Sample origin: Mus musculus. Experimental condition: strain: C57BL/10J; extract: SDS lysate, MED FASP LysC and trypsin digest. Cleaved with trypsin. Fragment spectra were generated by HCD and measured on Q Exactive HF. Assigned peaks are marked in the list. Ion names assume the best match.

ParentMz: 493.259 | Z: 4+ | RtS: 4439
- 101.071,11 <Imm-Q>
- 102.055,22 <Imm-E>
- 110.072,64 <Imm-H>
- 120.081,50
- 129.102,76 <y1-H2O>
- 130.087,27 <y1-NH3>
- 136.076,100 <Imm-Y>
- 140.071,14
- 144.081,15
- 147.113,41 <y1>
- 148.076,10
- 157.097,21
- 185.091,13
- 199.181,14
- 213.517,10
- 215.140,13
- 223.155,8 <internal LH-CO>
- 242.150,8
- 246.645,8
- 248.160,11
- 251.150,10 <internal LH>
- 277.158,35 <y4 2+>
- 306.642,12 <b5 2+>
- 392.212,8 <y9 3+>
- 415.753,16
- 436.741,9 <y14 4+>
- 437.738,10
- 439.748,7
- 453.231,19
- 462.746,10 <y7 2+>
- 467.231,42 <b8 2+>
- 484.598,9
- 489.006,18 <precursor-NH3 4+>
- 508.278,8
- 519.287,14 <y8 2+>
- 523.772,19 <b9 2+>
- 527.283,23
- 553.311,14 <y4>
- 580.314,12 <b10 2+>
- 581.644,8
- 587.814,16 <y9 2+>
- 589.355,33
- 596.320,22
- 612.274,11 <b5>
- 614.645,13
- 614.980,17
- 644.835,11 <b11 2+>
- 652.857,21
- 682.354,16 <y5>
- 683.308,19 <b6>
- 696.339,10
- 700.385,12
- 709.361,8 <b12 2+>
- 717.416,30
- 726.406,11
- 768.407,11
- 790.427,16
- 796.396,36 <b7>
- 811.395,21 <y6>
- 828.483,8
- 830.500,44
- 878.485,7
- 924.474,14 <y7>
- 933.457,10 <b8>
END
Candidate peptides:
1. (-17.03)-QDTQRALHLLEEYRSK [firm]
Formula: C85H136N26O28 | Explained intensity: 57% | Backbone bonds with an ion: 10 of 15 | Source protein: Disks large homolog 1 (Dlg1, Q811D0) | Location: 6-21